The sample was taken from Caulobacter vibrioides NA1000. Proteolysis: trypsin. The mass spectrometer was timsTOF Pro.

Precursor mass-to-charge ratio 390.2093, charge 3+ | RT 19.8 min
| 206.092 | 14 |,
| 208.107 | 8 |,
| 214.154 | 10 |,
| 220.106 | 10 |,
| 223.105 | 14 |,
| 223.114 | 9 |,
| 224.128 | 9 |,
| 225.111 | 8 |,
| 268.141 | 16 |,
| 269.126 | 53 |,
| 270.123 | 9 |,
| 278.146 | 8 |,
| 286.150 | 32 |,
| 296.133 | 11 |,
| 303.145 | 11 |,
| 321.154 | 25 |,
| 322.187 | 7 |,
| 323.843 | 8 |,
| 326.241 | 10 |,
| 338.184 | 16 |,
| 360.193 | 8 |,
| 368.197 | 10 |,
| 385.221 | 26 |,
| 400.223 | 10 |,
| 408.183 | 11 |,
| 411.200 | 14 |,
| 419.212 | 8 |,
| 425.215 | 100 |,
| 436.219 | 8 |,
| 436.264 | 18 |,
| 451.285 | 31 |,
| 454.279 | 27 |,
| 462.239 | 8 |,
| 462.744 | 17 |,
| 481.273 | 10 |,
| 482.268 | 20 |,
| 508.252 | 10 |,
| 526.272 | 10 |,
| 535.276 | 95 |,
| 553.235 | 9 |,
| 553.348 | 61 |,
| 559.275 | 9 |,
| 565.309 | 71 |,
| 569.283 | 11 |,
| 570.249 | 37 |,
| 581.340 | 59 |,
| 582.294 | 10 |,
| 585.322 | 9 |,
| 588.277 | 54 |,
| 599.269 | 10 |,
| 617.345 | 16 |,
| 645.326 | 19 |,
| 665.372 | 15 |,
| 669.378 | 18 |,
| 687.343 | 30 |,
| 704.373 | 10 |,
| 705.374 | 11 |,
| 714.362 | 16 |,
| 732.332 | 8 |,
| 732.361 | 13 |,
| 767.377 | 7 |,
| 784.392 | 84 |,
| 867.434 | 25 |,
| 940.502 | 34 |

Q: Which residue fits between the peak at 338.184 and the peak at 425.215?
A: Taking the difference yields 87.031, in agreement with serine (S), residue mass 87.032.

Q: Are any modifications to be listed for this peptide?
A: No, none.

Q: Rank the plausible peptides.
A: {"VERPVYSYR": "99%"}

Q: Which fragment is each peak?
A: int ER-H2O (268.141), int ER (286.150), y2-NH3 (321.154), y2 (338.184), int PVY (360.193), b3-NH3 (368.197), b3 (385.221), y3-NH3 (408.183), y3 (425.215), a4 (454.279), y7-NH3^2 (462.239), b4 (482.268), y8-H2O^2 (526.272), y8^2 (535.276), a5 (553.348), b5 (581.340), y4 (588.277), y5 (687.343), y6-NH3 (767.377), y6 (784.392), y7 (940.502)

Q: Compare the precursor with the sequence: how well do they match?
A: The error is +2.1 ppm, given a calculated m/z of 390.2085.